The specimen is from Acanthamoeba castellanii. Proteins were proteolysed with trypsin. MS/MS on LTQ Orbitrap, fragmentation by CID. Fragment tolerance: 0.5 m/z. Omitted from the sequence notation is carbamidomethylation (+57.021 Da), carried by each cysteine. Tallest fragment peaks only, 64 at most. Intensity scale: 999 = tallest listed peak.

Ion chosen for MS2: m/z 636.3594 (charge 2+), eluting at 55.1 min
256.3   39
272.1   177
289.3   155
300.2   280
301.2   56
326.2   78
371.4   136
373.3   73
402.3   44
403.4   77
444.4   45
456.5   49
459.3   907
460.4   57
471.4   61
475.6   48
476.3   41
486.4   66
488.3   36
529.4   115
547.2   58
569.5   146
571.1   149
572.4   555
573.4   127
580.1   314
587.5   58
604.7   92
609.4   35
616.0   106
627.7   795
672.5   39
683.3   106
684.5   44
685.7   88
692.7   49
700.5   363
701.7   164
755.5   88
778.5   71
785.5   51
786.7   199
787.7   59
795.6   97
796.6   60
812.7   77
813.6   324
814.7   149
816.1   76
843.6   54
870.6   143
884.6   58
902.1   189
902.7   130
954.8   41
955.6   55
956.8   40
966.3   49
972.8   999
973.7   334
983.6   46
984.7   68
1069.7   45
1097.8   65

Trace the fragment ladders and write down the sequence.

The precursor is at m/z 636.3594, its charge is 2+, and its neutral mass is 1270.704 Da.

y ladder from the C-terminus, baseline water + proton = 19.018:
y2 289.3: +270.3 = a mass that would fit N + R
y3 402.3: +113.0 = L/I
y4 459.3: +57.0 = G
y5 572.4: +113.1 = L/I
y6 685.7: +113.3 = L/I
y7 786.7: +101.0 = T
y 972.8: +186.1 = a mass that would fit W, or A + D, or E + G, or S + V
End of the y ladder to MH+: 298.9 = a mass that would fit L/I + W

b-ion series, N-terminus onward, starting at 1.007 (a proton):
b2 300.2: +299.2 = a mass that would fit L/I + W
b3 371.4: +71.2 = A
b4 486.4: +115.0 = D
b5 587.5: +101.1 = T
b6 700.5: +113.0 = L/I
b7 813.6: +113.1 = L/I
b8 870.6: +57.0 = G
b9 983.6: +113.0 = L/I
b10 1097.8: +114.2 = N
Difference between MH+ less water and the last b ion: 155.9 = R

What the steps support is (299.2 Da)ADTLLGLNR; they leave the rest open. Any L could be I.

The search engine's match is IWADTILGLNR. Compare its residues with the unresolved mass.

IW weighs 299.163, for the gap of 299.2.
Whole peptide: calculated 1270.703 Da, measured 1270.704.

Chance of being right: 0.99
Marked peaks: 272.1 is a(2) or y(2)-NH3, 289.3 is y(2), 300.2 is b(2), 371.4 is b(3), 402.3 is y(3), 459.3 is y(4), 460.4 is y(4) iso1, 486.4 is b(4), 569.5 is b(5)-H2O, 571.1 is y(10)-H2O(2+), 572.4 is y(5), 573.4 is y(5) iso1, 580.1 is y(10)(2+), 587.5 is b(5), 627.7 is precursor-H2O(2+), 685.7 is y(6), 700.5 is b(6), 701.7 is b(6) iso1, 786.7 is y(7), 787.7 is y(7) iso1, 795.6 is b(7)-H2O, 796.6 is b(7)-H2O iso1, 813.6 is b(7), 814.7 is b(7) iso1, 870.6 is b(8), 884.6 is y(8)-NH3, 972.8 is y(9), 973.7 is y(9) iso1, 983.6 is b(9), 1069.7 is a(10), 1097.8 is b(10)